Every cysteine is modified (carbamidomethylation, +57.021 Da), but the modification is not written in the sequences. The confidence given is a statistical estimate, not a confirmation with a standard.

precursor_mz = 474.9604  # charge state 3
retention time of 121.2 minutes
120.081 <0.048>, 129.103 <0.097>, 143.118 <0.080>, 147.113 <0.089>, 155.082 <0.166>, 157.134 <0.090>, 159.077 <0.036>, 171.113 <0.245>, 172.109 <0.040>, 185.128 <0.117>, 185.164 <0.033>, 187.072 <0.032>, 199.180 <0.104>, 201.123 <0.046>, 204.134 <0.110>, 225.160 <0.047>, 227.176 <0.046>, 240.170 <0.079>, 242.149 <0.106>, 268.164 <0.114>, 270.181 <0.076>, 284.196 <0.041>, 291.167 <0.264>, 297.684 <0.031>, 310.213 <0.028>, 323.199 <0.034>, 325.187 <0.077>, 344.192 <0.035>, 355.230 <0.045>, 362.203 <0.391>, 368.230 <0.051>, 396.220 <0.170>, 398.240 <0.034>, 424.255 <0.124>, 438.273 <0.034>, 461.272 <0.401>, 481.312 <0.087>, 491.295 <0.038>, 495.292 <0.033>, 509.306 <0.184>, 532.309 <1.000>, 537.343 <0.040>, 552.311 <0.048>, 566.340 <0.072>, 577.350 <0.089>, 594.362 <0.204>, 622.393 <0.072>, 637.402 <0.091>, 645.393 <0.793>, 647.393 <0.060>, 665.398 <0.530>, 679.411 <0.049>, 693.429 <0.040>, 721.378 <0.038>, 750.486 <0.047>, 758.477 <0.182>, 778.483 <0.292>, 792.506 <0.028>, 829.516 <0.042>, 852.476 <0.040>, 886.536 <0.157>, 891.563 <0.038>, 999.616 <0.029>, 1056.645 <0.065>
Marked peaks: y1 +K (147.113); y2 +G (204.134); y3 +S (291.167); y4 +A (362.203); y5 +V (461.272); y6 +A (532.309); y7 +I (645.393); y7^2+ (323.199); y8 +I (758.477); y9 +A (829.516); y10 +G (886.536); y11 +I (999.616); y12 +G (1056.645); y13^2+ +P (577.350); b2 +IG (171.113); b3 +V (270.181); b5 +PG (424.255); b6 +I (537.343); b7 +G (594.362); b8 +A (665.398); b9 +I (778.483); b10 +I (891.563); y1-18 (129.103); y4-18 (344.192); b8-18 (647.393); a2 (143.118); a8 (637.402); a9 (750.486); internal PG (155.082); internal AI-28 (157.134); internal AS (159.077); internal AI (185.128); internal II-28 (199.180); internal II (227.176); internal IGA (242.149); internal PGI (268.164); internal IAV (284.196); internal PGIG (325.187); internal PGIGAI (509.306)
Peptide matches:
1. IGVPGIGAIIAVASGK (confidence 0.99)
PTMs: none
Chemical formula: C65H115N17O18
Calculated monoisotopic mass: 1421.8606 Da
Error: -0.9 ppm
Observed mass: 1421.859 Da
Residues whose order the peaks leave open: I1-G2

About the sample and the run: FASP (pure cultures, matrix 1) or S-Trap (matrices 2, 3) lysis and tryptic digestion, C18 desalting; peptides mixed at defined ratios; 1 µg on 75 cm C18 nanoLC, 140 min gradient, Orbitrap Exploris 480 DDA top15. The proteins underwent trypsin digestion. Instrument used: Orbitrap Exploris 480. Fragmentation used: HCD.